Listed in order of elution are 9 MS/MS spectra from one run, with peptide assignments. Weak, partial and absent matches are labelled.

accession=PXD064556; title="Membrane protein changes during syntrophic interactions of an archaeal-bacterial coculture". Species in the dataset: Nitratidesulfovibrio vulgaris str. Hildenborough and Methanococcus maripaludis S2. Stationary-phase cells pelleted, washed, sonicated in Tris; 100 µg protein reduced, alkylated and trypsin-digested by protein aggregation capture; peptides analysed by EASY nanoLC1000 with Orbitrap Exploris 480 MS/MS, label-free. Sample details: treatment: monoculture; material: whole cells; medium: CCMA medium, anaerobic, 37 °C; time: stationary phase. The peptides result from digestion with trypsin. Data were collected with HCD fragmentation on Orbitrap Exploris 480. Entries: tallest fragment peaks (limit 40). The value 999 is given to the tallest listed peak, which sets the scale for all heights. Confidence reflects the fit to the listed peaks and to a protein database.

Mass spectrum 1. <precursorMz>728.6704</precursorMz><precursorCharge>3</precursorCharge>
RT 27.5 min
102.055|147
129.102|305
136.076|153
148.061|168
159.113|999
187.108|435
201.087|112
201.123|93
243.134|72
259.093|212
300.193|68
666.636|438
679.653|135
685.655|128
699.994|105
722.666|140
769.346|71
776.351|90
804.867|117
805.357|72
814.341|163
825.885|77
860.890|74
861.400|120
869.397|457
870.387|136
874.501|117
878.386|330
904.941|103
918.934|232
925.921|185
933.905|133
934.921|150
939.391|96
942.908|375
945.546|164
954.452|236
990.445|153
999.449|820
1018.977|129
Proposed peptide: SVLEKNKIEEEAEAEVAEE, carrying a calcium ion in place of two protons (+37.947 Da) at an undetermined site - highly likely, 90%
Protein match: Small ribosomal subunit protein eS24 (rps24e, P61193)
Position in protein: 84-102
Identified fragments: [(148.061, "y1"), (814.341, "y14²⁺"), (878.386, "y15²⁺"), (942.908, "y16²⁺"), (999.449, "y17²⁺"), (666.636, "y17³⁺"), (187.108, "b2"), (300.193, "b3"), (869.397, "b15²⁺"), (918.934, "b16²⁺"), (954.452, "b17²⁺"), (1018.977, "b18²⁺"), (259.093, "y2-H2O"), (933.905, "y16-H2O²⁺"), (990.445, "y17-H2O²⁺"), (860.890, "b15-NH3²⁺"), (159.113, "a2"), (722.666, "p-H2O³⁺"), (201.087, "int(EA)"), (243.134, "int(LE)"), (102.055, "E immonium")]

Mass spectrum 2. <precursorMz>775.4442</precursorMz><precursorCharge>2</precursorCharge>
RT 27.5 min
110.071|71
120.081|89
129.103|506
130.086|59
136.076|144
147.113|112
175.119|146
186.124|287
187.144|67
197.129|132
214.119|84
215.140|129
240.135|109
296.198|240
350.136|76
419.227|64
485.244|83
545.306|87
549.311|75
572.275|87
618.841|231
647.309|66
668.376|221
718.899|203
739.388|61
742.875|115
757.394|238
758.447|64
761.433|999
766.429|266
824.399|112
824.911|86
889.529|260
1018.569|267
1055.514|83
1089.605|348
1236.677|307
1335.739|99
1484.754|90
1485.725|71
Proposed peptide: ITVFAEKP[Oxidation]GFVIGR - more likely than not, 65%
Identified fragments: [(175.119, "y1"), (761.433, "y7"), (889.529, "y8"), (1018.569, "y9"), (1089.605, "y10"), (545.306, "y10²⁺"), (1236.677, "y11"), (618.841, "y11²⁺"), (1335.739, "y12"), (668.376, "y12²⁺"), (718.899, "y13²⁺"), (215.140, "b2"), (197.129, "b2-H2O"), (296.198, "b3-H2O"), (187.144, "a2"), (766.429, "p-H2O²⁺"), (419.227, "int(TVFA)"), (120.081, "F immonium")]

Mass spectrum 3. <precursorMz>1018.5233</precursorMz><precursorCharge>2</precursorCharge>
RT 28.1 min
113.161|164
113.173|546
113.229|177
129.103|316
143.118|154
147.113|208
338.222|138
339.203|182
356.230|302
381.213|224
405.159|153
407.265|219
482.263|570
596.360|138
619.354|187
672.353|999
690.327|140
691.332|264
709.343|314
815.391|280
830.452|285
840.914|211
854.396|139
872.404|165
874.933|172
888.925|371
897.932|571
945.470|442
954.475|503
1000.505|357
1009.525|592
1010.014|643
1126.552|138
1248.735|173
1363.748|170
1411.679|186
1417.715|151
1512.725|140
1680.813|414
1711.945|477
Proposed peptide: KLNPATGEVLEENPDFLK with a sodium ion in place of a proton (+21.982 Da) (unlocalised) - highly likely, 90%
Protein match: Elongation factor 1-alpha (tuf, Q6LXI1)
Position in protein: 360-377
Identified fragments: [(147.113, "y1"), (407.265, "y3"), (619.354, "y5"), (1126.552, "y9"), (1411.679, "y12"), (1512.725, "y13"), (1680.813, "y15"), (840.914, "y15²⁺"), (897.932, "y16²⁺"), (954.475, "y17²⁺"), (356.230, "b3"), (1417.715, "b13"), (709.343, "b13²⁺"), (815.391, "b15²⁺"), (888.925, "b16²⁺"), (945.470, "b17²⁺"), (129.103, "y1-H2O"), (338.222, "b3-H2O"), (339.203, "b3-NH3"), (1009.525, "p-H2O²⁺"), (1010.014, "p-NH3²⁺")]

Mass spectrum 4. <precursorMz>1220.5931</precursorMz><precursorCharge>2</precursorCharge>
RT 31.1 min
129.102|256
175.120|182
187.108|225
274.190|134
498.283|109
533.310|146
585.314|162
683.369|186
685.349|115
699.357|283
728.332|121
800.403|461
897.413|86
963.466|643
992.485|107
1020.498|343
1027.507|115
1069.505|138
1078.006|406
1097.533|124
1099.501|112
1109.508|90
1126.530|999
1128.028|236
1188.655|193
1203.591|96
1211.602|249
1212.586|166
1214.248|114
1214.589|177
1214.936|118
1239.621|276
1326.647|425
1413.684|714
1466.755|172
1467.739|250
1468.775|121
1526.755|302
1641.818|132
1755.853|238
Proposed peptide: SVVN[Deamidated]GNLNDLSSIYYTNSSHVR - highly likely, 95%
Intensity explained: 69%
Backbone bonds with an ion: 16 of 21
Protein match: Anaerobic Ribonucleoside-triphosphate reductase (nrdD, Q6M0P2)
Position in protein: 626-647
Identified fragments: [(175.120, "y1"), (274.190, "y2"), (498.283, "y4"), (585.314, "y5"), (699.357, "y6"), (800.403, "y7"), (963.466, "y8"), (1126.530, "y9"), (1239.621, "y10"), (1326.647, "y11"), (1413.684, "y12"), (1526.755, "y13"), (1755.853, "y15"), (1020.498, "y18²⁺"), (1078.006, "y19²⁺"), (187.108, "b2"), (685.349, "b7"), (1027.507, "b10"), (1109.508, "y9-NH3"), (1069.505, "y19-NH3²⁺"), (1211.602, "p-H2O²⁺")]

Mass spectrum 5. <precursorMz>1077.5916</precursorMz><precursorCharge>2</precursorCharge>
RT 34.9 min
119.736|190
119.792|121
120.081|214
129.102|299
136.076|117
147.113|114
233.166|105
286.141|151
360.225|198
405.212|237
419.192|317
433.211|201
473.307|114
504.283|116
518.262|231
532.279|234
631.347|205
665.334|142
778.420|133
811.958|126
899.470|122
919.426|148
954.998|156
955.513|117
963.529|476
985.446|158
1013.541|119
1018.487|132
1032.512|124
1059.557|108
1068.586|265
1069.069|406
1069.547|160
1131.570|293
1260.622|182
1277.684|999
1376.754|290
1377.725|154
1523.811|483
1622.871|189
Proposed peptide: IDGFVVFVPNAEKGSVINVK plus a sodium ion in place of a proton (+21.982 Da), site not determined - highly likely, 90%
Protein match: TRAM domain-containing protein (MMP0076, Q6M142)
Position in protein: 36-55
Identified fragments: [(147.113, "y1"), (360.225, "y3"), (473.307, "y4"), (1277.684, "y12"), (1376.754, "y13"), (1523.811, "y14"), (963.529, "y18²⁺"), (286.141, "b3"), (433.211, "b4"), (532.279, "b5"), (631.347, "b6"), (778.420, "b7"), (954.998, "b18²⁺"), (129.102, "y1-H2O"), (405.212, "a4"), (504.283, "a5"), (1068.586, "p-H2O²⁺"), (1069.069, "p-NH3²⁺"), (419.192, "int(DGFV)"), (120.081, "F immonium")]

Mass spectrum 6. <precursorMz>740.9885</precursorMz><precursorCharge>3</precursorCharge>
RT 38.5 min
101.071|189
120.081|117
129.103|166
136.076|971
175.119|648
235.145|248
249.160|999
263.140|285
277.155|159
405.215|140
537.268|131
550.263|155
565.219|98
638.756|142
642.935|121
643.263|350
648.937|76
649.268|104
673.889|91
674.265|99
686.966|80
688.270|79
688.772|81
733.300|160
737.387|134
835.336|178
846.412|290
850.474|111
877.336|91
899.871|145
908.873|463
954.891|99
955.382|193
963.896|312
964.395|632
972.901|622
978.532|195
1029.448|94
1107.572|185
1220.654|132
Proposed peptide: YIQFADSMYFAPAQPYDR and a calcium ion in place of two protons (+37.947 Da), position not fixed by the fragments - about even, 40%
Identified fragments: [(175.119, "y1"), (550.263, "y4"), (846.412, "y7"), (835.336, "y14²⁺"), (908.873, "y15²⁺"), (972.901, "y16²⁺"), (648.937, "y16³⁺"), (1029.448, "y17²⁺"), (277.155, "b2"), (405.215, "b3"), (899.871, "y15-H2O²⁺"), (963.896, "y16-H2O²⁺"), (964.395, "y16-NH3²⁺"), (249.160, "a2"), (101.071, "Q immonium"), (120.081, "F immonium"), (136.076, "Y immonium"), (649.268, "y16³⁺+i")]

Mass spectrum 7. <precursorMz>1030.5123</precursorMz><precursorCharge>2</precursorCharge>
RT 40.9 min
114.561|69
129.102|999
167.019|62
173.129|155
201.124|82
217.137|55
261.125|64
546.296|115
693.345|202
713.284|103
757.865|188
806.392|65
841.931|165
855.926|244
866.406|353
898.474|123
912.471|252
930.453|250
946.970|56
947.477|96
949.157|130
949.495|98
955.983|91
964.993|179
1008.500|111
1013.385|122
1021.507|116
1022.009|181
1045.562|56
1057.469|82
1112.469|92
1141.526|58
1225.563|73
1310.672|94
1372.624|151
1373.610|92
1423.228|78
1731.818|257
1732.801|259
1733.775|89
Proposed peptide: TVKPYVFIVGQDEPVISM + a calcium ion in place of two protons (+37.947 Da) (site open) - highly likely, 90%
Protein match: Small ribosomal subunit protein eS4 (rps4e, P62428)
Position in protein: 227-244
Identified fragments: [(546.296, "y5"), (713.284, "y6"), (1013.385, "y9"), (1112.469, "y10"), (1225.563, "y11"), (1372.624, "y12"), (1731.818, "y15"), (930.453, "y16²⁺"), (201.124, "b2"), (757.865, "b13²⁺"), (806.392, "b14²⁺"), (855.926, "b15²⁺"), (912.471, "b16²⁺"), (955.983, "b17²⁺"), (946.970, "b17-H2O²⁺"), (947.477, "b17-NH3²⁺"), (173.129, "a2"), (1021.507, "p-H2O²⁺"), (1022.009, "p-NH3²⁺"), (261.125, "int(PY)")]

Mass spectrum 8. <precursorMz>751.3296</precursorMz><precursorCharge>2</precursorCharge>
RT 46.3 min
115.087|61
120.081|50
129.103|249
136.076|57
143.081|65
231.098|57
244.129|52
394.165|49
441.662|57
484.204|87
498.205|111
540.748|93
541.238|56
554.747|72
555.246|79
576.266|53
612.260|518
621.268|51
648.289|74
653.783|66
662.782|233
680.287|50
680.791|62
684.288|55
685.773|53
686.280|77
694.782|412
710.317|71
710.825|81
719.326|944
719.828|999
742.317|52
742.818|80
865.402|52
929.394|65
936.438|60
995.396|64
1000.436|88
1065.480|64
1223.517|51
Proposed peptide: AATEEAAEALIDM[Oxidation]L, carrying a potassium ion in place of a proton (+37.956 Da) at an undetermined site - about even, 40%
Identified fragments: [(394.165, "y3"), (929.394, "y8"), (1000.436, "y9"), (143.081, "b2"), (244.129, "b3"), (995.396, "b10"), (1223.517, "b12"), (865.402, "y8-CH4SO"), (936.438, "y9-CH4SO"), (1065.480, "y10-CH4SO"), (484.204, "b5-H2O"), (555.246, "b6-H2O"), (115.087, "a2"), (719.326, "p-CH4SO²⁺"), (742.317, "p-H2O²⁺"), (742.818, "p-NH3²⁺"), (719.828, "p-CH4SO²⁺+i")]

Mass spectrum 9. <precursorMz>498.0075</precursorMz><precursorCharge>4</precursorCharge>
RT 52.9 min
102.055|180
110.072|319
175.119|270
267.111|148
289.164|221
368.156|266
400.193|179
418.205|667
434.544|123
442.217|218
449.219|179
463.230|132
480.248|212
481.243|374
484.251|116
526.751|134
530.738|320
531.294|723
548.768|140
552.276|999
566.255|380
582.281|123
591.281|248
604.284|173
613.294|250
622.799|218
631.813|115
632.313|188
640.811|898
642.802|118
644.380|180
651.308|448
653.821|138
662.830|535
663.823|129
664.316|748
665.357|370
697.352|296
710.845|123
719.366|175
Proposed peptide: HETLAIVEEALTIIENR and a calcium ion in place of two protons (+37.947 Da), position not fixed by the fragments - highly likely, 90%
Protein match: Small ribosomal subunit protein uS7 (rps7, Q6LXI3)
Position in protein: 70-86
Identified fragments: [(175.119, "y1"), (289.164, "y2"), (418.205, "y3"), (531.294, "y4"), (644.380, "y5"), (548.768, "y9²⁺"), (613.294, "y10²⁺"), (662.830, "y11²⁺"), (719.366, "y12²⁺"), (267.111, "b2"), (368.156, "b3"), (481.243, "b4"), (552.276, "b5"), (665.357, "b6"), (530.738, "b9²⁺"), (566.255, "b10²⁺"), (622.799, "b11²⁺"), (400.193, "y3-H2O"), (604.284, "y10-H2O²⁺"), (653.821, "y11-H2O²⁺"), (710.845, "y12-NH3²⁺"), (463.230, "b4-H2O"), (664.316, "b12-H2O²⁺"), (102.055, "E immonium"), (110.072, "H immonium")]